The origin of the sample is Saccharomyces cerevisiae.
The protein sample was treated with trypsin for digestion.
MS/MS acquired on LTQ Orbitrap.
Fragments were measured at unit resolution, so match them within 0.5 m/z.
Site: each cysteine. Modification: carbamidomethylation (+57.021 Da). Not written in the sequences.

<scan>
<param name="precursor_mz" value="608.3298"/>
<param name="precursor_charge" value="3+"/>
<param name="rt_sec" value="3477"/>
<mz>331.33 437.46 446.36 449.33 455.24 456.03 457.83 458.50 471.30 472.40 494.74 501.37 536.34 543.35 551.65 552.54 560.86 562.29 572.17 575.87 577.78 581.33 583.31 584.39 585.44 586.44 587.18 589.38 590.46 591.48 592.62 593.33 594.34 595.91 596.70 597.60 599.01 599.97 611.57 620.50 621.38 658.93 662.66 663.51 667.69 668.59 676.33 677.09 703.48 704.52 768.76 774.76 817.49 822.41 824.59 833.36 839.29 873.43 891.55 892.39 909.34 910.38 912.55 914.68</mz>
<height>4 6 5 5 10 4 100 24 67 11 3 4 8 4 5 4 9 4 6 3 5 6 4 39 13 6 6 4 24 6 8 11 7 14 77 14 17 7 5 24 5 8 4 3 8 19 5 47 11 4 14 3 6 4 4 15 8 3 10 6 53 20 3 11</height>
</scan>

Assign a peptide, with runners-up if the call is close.
SAEPHVNSSPNLIPVQK(+6)
Chance of being right: 0.99
Competing matches: none

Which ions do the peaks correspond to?
455.24 -> b9^2+ | 457.83 -> y8^2+ | 501.37 -> y9^2+ | 560.86 -> b11^2+ | 590.46 -> y5 | 591.48 -> y5 isotope | 703.48 -> y6 | 704.52 -> y6 isotope | 768.76 -> y14^2+ | 817.49 -> y7 | 822.41 -> b8 | 833.36 -> y15^2+ | 909.34 -> b9 | 910.38 -> b9 isotope | 914.68 -> y8

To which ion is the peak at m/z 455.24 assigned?
You are looking at b9^2+ at m/z 455.24, which corresponds to the first 9 residues (SAEPHVNSS), charge 2+.